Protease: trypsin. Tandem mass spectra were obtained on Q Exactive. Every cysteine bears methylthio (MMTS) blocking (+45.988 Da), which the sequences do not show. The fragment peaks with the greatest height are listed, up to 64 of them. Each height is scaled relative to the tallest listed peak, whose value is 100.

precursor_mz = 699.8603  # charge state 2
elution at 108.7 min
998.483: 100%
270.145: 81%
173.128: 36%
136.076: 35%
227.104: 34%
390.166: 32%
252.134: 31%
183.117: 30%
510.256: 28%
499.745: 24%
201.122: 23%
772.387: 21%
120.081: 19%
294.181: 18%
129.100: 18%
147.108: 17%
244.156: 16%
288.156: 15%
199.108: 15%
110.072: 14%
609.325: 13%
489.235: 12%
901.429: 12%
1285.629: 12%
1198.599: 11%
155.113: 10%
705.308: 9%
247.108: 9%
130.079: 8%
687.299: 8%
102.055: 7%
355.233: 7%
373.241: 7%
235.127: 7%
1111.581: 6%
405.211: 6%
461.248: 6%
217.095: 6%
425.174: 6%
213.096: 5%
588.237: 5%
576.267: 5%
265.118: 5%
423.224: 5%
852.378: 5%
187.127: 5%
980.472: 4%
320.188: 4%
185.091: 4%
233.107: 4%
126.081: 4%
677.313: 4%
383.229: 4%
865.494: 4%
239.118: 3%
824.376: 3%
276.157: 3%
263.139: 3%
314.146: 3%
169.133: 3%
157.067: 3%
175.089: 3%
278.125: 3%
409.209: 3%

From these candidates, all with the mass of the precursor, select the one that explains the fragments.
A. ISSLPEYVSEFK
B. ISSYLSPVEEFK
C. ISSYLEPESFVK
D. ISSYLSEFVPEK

A, sequence ISSLPEYVSEFK.

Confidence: 0.99
Identified fragments: 102.06 immonium E, 120.08 immonium F, 136.08 immonium Y, 173.13 a2, 199.11 int PE-CO, 201.12 b2, 227.10 int PE, 263.14 int YV, 270.15 b3-H2O, 288.16 b3, 294.18 y2, 383.23 b4-H2O, 390.17 int PEY, 405.21 y3-H2O, 423.22 y3, 489.24 int PEYV, 499.75 y8(2+), 510.26 y4, 576.27 int PEYVS, 609.33 y5, 705.31 int PEYVSE, 772.39 y6, 901.43 y7, 980.47 y8-H2O, 998.48 y8, 1198.60 y10, 1285.63 y11